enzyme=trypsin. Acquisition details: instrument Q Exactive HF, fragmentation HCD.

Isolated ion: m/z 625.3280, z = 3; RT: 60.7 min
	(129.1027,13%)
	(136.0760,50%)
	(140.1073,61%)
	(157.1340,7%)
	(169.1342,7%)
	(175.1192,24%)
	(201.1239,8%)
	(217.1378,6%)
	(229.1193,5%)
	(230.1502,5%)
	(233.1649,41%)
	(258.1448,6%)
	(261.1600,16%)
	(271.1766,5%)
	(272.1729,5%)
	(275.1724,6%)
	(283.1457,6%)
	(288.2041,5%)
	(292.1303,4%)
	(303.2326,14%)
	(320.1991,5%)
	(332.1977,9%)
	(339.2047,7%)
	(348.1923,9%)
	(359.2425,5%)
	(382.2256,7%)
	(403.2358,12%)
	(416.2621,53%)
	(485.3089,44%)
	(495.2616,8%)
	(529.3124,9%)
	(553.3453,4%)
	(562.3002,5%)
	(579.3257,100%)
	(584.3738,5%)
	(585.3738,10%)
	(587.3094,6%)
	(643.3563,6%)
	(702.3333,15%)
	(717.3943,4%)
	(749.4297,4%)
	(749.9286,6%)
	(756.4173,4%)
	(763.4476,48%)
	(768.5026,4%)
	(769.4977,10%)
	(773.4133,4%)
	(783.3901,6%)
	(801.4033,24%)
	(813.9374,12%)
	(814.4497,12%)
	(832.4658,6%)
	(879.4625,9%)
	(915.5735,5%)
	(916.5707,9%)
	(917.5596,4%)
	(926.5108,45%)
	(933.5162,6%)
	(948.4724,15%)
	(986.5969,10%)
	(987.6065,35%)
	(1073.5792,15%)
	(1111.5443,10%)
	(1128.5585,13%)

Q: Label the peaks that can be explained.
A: y1 175.1192 | y2 288.2041 | y3 359.2425 | y4 416.2621 | y5 579.3257 | y6 763.4476 | y6(2+) 382.2256 | y7 926.5108 | y8 1073.5792 | b2 230.1502 | b5 587.3094 | b6 702.3333 | b7 801.4033 | b8 948.4724 | b9 1111.5443 | y2-NH3 271.1766 | y5-NH3 562.3002 | b7-H2O 783.3901 | int. DI-CO 201.1239 | int. DI 229.1193 | int. YGA 292.1303 | int. YK[Propionyl]-CO 320.1991 | int. YK[Propionyl] 348.1923 | int. FYK[Propionyl] 495.2616 | Y immonium 136.0760

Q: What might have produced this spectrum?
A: TKDIEDVFYK[Propionyl]YGAIR - 0.90

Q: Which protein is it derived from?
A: Serine/arginine-rich splicing factor 1 (SRSF1, Q07955), residues 29 to 43.